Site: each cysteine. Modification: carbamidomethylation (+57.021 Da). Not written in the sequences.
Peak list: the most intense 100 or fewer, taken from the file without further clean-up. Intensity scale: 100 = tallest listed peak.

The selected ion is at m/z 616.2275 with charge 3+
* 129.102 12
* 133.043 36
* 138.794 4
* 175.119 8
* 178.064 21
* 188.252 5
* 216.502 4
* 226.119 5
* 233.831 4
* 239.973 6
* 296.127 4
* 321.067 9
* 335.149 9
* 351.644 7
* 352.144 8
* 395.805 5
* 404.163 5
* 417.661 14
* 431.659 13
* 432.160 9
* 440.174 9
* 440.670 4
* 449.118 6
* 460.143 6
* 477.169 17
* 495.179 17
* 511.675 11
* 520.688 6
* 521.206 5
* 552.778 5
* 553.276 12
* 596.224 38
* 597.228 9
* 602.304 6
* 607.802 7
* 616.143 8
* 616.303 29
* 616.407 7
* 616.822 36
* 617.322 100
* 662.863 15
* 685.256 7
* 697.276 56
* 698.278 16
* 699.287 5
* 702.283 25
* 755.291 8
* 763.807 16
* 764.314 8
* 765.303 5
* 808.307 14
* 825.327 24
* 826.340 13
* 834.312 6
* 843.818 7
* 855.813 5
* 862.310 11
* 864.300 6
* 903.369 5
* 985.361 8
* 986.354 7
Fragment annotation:
175.119  y1
335.149  y2
495.179  y3
596.224  y4
697.276  y5
825.327  y6
985.361  y7
763.807  y11 2+
843.818  y12 2+
321.067  b2
477.169  b3
702.283  b5
351.644  b5 2+
862.310  b6
431.659  b6 2+
511.675  b7 2+
808.307  y6-NH3
404.163  y6-H2O 2+
755.291  y11-NH3 2+
460.143  b3-NH3
685.256  b5-NH3
133.043  a1
834.312  a6
226.119  internal PQ
432.160  b6 2+ 13C
597.228  y4 13C
698.278  y5 13C
699.287  y5 13C2
764.314  y11 2+ 13C
ID: CCRPQCCQTTCCR, 99%
PTMs: only the fixed ones | Chemical formula: C65H111N27O24S6 | Monoisotopic mass: 1845.6620 Da | Mass error: -0.7 ppm | Matched intensity: 52% | Bonds covered: 11 of 12 | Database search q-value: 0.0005 | Source protein: Keratin-associated protein 4-4 (KRTAP4-4, Q9BYR3) | Organism: Homo sapiens | Precursor neutral mass: 1845.661 Da | Specificity: one end was not made by the enzyme | Order not shown by the fragments: P4-Q5

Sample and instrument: Organisms in this study: Homo sapiens and Mus musculus. Proteolytic enzyme: trypsin. The spectra were recorded on Q Exactive.